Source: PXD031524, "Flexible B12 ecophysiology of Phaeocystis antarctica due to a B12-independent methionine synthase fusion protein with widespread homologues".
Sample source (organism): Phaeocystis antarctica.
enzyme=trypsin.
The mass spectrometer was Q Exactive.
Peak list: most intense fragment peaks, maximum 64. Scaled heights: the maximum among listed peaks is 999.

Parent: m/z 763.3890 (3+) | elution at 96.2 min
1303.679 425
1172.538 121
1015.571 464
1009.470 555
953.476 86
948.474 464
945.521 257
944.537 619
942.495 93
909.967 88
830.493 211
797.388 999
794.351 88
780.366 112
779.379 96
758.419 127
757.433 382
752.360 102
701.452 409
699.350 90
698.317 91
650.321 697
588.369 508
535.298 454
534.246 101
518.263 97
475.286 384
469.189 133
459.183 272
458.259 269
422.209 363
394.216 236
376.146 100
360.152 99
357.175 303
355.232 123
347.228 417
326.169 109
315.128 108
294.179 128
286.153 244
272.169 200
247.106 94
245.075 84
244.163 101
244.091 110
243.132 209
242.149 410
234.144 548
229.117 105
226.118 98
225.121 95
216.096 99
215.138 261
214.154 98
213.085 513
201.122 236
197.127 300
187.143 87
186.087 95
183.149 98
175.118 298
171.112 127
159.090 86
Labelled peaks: 234.144 -> y2 +SK, 347.228 -> y3 +I, 475.286 -> y4 +Q, 588.369 -> y5 +L, 701.452 -> y6 +L, 830.493 -> y7 +E, 944.537 -> y8 +N, 1015.571 -> y9 +A, 171.112 -> b2 +VA, 422.209 -> b4 +NH, 535.298 -> b5 +I, 650.321 -> b6 +D, 797.388 -> b7 +F, 1009.470 -> b9 +PD, 1172.538 -> b10 +Y, 794.351 -> b14^2+, 458.259 -> y4-17, 518.263 -> b5-17, 779.379 -> b7-18, 780.366 -> b7-17, 394.216 -> a4, 186.087 -> int AN, 201.122 -> int IS, 213.085 -> int PD, 214.154 -> int LQ-28, 215.138 -> int EL-28, 216.096 -> int NE-28, 225.121 -> int EL-18, 229.117 -> int ID, 242.149 -> int LQ, 243.132 -> int EL, 244.091 -> int NE, 315.128 -> int ANE, 355.232 -> int LLQ, 357.175 -> int NEL, 360.152 -> int DFP, 376.146 -> int PDY
Candidate peptides: {"VANHIDFPDYTANELLQISK": "99%"}
Mods: none; Molecular formula: C103H158N26O33; Mass error: -1.4 ppm; Matched intensity: 70%; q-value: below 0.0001; Protein match: CbbX (cbbX, G9FI56); Protein positions: 189-208; Taxon: Phaeocystis antarctica; Precursor neutral mass: 2287.145 Da; Order taken from the database: V1-A2, N3-H4, P8-D9, S19-K20